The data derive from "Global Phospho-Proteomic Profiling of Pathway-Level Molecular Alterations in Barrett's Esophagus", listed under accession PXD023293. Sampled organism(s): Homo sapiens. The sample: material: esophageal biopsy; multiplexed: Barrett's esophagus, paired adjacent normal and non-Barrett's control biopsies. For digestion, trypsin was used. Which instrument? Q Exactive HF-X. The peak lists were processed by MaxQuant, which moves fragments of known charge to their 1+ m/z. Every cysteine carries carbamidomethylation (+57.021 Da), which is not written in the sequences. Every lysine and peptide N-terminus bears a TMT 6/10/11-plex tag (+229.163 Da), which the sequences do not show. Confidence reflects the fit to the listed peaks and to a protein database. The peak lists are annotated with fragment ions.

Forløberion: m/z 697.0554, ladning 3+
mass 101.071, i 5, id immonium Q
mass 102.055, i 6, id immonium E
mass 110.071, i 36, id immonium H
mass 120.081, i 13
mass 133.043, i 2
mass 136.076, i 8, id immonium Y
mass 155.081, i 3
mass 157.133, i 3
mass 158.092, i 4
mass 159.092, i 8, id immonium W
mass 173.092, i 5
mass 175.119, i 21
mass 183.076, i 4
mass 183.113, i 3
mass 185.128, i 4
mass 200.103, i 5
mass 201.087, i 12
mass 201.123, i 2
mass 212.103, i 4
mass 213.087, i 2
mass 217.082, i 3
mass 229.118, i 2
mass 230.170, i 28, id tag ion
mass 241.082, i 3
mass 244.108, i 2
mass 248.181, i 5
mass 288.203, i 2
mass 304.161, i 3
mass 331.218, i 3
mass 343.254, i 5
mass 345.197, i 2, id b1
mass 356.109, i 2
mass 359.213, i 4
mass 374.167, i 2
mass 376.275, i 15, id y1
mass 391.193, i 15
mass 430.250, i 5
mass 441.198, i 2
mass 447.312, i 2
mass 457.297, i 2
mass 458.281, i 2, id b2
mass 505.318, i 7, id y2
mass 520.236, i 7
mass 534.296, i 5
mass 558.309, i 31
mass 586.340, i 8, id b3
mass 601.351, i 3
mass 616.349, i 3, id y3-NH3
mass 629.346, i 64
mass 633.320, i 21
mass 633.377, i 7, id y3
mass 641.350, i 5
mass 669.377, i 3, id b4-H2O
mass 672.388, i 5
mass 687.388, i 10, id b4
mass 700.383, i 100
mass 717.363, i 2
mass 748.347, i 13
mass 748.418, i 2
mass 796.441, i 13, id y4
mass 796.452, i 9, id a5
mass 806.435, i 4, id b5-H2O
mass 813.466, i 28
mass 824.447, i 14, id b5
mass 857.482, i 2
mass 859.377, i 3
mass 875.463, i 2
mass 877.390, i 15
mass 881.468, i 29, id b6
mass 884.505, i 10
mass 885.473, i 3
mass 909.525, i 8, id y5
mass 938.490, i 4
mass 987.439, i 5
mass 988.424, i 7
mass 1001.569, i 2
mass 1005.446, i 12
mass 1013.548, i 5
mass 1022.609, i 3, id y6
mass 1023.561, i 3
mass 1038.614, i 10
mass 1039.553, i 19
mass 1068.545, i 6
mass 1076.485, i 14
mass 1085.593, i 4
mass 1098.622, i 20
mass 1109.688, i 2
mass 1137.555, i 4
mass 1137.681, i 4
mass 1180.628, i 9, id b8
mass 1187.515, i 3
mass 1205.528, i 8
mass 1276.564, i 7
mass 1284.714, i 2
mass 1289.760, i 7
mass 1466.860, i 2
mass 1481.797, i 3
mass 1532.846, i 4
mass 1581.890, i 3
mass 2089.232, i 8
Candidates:
1) DLQTHGWLLYQEK: 99%
Modified residues: only the fixed ones
Formula: C91[13C]8H151N21[15N]2O26
Precursor mass error: +1.6 ppm
Protein match: ATP-dependent RNA helicase DHX29 (DHX29, Q7Z478)
Species: Homo sapiens
Observed mass: 2088.144 Da